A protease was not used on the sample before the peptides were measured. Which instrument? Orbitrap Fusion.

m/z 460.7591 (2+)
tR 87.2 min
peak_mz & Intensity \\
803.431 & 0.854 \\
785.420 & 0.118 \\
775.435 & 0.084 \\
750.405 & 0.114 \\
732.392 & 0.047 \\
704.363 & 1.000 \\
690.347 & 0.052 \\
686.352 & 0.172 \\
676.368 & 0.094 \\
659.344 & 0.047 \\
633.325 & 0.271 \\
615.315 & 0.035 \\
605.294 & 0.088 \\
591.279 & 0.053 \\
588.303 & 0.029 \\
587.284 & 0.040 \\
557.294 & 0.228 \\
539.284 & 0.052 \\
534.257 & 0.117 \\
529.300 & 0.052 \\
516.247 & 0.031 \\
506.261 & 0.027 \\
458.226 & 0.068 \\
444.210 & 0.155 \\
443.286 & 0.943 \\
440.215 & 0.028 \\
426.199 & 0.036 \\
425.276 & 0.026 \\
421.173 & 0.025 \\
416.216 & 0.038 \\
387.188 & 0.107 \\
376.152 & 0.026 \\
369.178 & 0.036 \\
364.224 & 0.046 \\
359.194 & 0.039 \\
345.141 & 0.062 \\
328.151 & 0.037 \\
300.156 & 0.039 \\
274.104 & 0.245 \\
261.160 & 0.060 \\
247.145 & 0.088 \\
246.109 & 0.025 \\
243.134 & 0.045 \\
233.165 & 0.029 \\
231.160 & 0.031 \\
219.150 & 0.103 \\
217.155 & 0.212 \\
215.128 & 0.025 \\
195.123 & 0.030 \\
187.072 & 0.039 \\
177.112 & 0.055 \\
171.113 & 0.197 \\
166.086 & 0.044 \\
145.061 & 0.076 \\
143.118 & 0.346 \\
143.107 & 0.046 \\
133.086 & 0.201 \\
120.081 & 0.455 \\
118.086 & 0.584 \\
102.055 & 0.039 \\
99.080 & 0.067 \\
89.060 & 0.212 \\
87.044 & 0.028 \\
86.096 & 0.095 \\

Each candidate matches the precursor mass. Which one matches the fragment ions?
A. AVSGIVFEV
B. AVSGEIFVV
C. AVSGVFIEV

B, i.e. AVSGEIFVV.

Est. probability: 98%
Fragment ions:
mz,ion
86.096,immonium L/I
102.055,immonium E
118.086,y1
120.081,immonium F
143.118,a2
145.061,SG internal
171.113,b2
187.072,GE internal
217.155,y2
219.150,FV-CO internal
233.165,IF-CO internal
243.134,EI internal
247.145,FV internal
261.160,IF internal
274.104,SGE internal
300.156,GEI internal
364.224,y3
387.188,SGEI internal
416.216,a5
426.199,b5-H2O
444.210,b5
529.300,a6
539.284,b6-H2O
557.294,b6
676.368,a7
686.352,b7-H2O
704.363,b7
732.392,y7-H2O
750.405,y7
775.435,a8
785.420,b8-H2O
803.431,b8